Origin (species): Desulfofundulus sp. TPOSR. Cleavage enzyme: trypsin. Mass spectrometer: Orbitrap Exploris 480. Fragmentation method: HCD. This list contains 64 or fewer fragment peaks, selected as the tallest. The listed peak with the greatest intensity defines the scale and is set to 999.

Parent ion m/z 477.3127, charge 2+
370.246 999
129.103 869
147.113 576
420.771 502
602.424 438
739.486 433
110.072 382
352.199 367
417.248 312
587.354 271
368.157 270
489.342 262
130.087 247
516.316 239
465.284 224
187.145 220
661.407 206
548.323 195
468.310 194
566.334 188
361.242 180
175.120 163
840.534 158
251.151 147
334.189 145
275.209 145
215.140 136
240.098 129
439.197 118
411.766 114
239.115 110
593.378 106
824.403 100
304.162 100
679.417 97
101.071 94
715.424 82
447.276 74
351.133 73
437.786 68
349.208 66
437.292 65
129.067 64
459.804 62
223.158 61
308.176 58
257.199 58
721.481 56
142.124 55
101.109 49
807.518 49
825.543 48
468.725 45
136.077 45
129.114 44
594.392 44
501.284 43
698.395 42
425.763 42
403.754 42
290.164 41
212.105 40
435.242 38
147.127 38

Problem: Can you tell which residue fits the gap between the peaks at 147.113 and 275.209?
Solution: The interval measures 128.096 and matches lysine (K), residue mass 128.095.

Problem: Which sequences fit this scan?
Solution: LTHLTIKK
Estimated probability: 99%
Alternatives: none

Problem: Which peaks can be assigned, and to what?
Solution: imm. K (101.109); imm. H (110.072); y1-H2O (129.103); y1-NH3 (130.087); y1 (147.113); a2 (187.145); b2 (215.140); internal HL-CO (223.158); internal TH (239.115); internal HL (251.151); y2-H2O (257.199); y2 (275.209); b3-H2O (334.189); b3 (352.199); y6-H2O 2+ (361.242); y6 2+ (370.246); y7-H2O 2+ (411.766); y7 2+ (420.771); a4 (437.292); b4-H2O (447.276); b4 (465.284); parent-H2O 2+ (468.310); y4 (489.342); b5-H2O (548.323); b5 (566.334); y5 (602.424); b6-H2O (661.407); b6 (679.417); y6-H2O (721.481); y6 (739.486); b7 (807.518); y7 (840.534)

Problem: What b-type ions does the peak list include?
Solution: b2, b3, b4, b5, b6 and b7.